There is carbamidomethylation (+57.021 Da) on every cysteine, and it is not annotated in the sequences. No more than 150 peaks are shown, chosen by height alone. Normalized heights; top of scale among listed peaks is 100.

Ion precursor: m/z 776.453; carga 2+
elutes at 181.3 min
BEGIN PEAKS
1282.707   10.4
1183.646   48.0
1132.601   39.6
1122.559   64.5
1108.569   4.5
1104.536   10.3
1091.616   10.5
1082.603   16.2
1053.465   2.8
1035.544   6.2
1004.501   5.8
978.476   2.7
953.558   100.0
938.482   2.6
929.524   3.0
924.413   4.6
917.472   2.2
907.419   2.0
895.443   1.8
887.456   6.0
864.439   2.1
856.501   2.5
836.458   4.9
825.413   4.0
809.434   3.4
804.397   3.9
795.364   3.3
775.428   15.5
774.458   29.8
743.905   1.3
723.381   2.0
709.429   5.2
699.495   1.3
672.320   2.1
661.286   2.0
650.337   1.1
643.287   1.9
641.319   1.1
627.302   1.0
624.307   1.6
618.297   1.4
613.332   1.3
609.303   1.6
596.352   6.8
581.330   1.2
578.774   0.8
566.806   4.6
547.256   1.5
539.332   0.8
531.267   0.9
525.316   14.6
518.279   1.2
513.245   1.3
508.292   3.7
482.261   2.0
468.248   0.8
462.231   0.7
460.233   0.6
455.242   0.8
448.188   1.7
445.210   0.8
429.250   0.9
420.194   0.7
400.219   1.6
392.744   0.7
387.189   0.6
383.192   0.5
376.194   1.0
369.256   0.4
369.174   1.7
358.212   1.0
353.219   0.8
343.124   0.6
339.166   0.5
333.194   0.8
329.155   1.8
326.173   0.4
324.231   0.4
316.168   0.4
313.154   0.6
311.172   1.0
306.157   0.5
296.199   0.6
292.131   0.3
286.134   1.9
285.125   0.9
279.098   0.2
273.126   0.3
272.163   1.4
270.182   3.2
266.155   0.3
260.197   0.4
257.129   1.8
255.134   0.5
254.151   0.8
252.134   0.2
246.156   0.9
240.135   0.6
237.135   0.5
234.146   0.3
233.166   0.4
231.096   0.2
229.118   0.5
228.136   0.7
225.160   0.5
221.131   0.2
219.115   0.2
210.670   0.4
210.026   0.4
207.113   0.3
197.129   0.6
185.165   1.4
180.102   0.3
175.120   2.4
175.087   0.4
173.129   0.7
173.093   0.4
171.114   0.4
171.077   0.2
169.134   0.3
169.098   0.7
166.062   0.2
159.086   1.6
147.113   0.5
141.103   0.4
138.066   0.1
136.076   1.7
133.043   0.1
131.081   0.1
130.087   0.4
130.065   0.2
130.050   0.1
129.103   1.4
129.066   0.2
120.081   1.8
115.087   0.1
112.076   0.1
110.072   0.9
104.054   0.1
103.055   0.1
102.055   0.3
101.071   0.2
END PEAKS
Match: GVIVTEPFLAPPGVR
Probability correct: 0.99
Not ruled out: none
PTMs: none; Explained intensity: 41%; Backbone bonds with an ion: 9 of 14; From protein: Actin-like family protein ARP6, putative (BN1205_076730, A0A0F7V372); Location: 109-123; Organism: Toxoplasma gondii; Observed mass: 1550.891 Da; Order not fixed by the main ion series: G1-I3, P11-V14
Assignments: 953.558 = y9, 1183.646 = y11, 1082.603 = y10, 525.316 = y5, 1282.707 = y12, 596.352 = y6, 709.429 = y7, 508.292 = y5-NH3, 270.182 = b3, 856.501 = y8, 175.120 = y1, 120.081 = imm. F, 129.103 = a2, 581.330 = b6-H2O, 358.212 = internal PFL, 429.250 = internal PFLA, 254.151 = internal PGV, 169.098 = internal AP, 369.256 = b4, 141.103 = internal AP-CO, 102.055 = imm. E, 231.096 = internal TE, 252.134 = internal PPG
Apparently also in the isolation window: SGESVAALLVASYQR, 2+, precursor 775.92. Ions: 624.307 = y5, 723.381 = y6, 836.458 = y7, 1091.616 = y10

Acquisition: Species in the dataset: Homo sapiens and Toxoplasma gondii RH. Enzyme: trypsin. Spectra from Q Exactive HF.